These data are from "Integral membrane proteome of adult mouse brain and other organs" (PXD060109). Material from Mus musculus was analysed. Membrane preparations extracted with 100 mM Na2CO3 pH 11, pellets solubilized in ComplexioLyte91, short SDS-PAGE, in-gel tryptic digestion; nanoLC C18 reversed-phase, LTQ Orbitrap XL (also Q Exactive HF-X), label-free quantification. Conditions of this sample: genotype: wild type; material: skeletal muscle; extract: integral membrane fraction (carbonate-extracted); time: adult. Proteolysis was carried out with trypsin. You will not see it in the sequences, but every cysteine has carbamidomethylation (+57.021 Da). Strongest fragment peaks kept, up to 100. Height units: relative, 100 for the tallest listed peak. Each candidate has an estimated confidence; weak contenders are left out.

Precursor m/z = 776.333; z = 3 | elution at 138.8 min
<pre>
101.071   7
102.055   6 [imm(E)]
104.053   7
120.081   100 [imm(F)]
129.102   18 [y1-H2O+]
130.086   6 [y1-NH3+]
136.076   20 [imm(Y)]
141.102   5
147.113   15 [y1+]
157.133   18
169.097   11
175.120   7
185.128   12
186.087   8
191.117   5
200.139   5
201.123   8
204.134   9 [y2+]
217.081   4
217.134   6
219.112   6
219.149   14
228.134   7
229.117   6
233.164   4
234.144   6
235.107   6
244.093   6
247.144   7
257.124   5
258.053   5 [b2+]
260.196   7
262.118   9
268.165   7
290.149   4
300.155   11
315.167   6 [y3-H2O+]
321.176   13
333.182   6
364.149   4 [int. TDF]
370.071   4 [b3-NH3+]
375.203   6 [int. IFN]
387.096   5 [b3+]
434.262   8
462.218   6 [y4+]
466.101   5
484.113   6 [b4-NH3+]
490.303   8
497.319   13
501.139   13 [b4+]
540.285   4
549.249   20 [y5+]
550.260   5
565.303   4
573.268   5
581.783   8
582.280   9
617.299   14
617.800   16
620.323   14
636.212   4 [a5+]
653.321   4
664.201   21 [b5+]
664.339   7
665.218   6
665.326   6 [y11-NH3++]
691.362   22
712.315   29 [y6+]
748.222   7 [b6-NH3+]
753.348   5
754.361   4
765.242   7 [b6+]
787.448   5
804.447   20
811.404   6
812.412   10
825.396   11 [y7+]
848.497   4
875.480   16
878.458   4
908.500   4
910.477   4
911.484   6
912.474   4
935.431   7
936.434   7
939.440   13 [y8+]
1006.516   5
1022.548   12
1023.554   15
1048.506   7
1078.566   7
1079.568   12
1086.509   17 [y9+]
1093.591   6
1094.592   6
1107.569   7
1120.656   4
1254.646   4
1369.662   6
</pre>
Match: CN[-17.0265]ENYTTDFIFNLYSEEGK
Estimated confidence: medium